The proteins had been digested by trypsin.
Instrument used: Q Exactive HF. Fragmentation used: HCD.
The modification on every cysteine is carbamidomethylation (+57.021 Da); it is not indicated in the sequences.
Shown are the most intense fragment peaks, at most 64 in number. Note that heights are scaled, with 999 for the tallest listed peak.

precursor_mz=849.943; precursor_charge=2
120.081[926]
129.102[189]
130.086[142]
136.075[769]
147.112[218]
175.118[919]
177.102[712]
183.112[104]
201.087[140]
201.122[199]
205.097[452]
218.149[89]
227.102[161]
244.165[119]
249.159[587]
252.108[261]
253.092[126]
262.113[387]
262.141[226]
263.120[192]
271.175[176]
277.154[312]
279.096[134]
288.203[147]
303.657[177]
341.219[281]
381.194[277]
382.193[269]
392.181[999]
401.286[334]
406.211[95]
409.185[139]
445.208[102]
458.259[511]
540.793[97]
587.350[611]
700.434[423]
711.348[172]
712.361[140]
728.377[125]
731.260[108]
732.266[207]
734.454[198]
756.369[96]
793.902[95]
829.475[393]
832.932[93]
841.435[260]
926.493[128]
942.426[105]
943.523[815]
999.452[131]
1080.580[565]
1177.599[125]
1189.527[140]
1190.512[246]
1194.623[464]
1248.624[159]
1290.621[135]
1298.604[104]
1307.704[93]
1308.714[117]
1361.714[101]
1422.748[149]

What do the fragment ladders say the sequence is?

Taking the precursor at m/z 849.943 with its charge of 2+, we get a neutral mass of 1697.871 Da.

Take water plus a proton (19.018) as the start and read the y series from the C-terminus:
y1 175.118: +156.100 = R
y2 288.203: +113.085 = L/I
y3 401.286: +113.083 = L/I
y? 587.350: +186.064 = a gap that may be W, or A + D, or E + G (this step gives no order)
y? 700.434: +113.084 = L/I
y? 829.475: +129.041 = E
y? 943.523: +114.048 = N
y? 1080.580: +137.057 = H
y? 1194.623: +114.043 = N
y? 1307.704: +113.081 = L/I
From the last y ion to the intact peptide (MH+): 391.17 = residues left unassigned

b series (read from the N-terminus; start 1.007, a proton):
b2 277.154: +276.147 = a gap that may be L/I + Y (this step gives no order)
b3 392.181: +115.027 = D
b? 756.369: +364.188 = residues left unassigned
b? 999.452: +243.083 = a gap that may be D + Q, or E + N, or G + W (this step gives no order)
b? 1298.604: +299.152 = a gap that may be L/I + W (this step gives no order)
Between the last b ion and the whole peptide (MH+ - H2O): 382.26 = residues left unassigned

The steps fix (276.147 Da)DLNHNEL(186.064 Da)LLR, where a mass stands for residues that they leave open. I and L are not distinguished.

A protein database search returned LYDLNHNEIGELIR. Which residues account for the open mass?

Gap 276.147 -> LY (276.147)
Gap 186.064 -> GE (186.064)
Calculated mass 1697.874 Da; observed 1697.871 Da.

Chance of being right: 0.99
What each peak is: 175.118 = y1; 288.203 = y2; 401.286 = y3; 587.350 = y5; 700.434 = y6; 829.475 = y7; 943.523 = y8; 1080.580 = y9; 540.793 = y9++; 1194.623 = y10; 1307.704 = y11; 277.154 = b2; 392.181 = b3; 756.369 = b6; 999.452 = b8; 1298.604 = b11; 271.175 = y2-NH3; 926.493 = y8-NH3; 1177.599 = y10-NH3; 249.159 = a2; 728.377 = a6; 841.435 = precursor-NH3++; 252.108 = int NH; 279.096 = int YD; 136.075 = imm(Y); 1308.714 = y11 isotope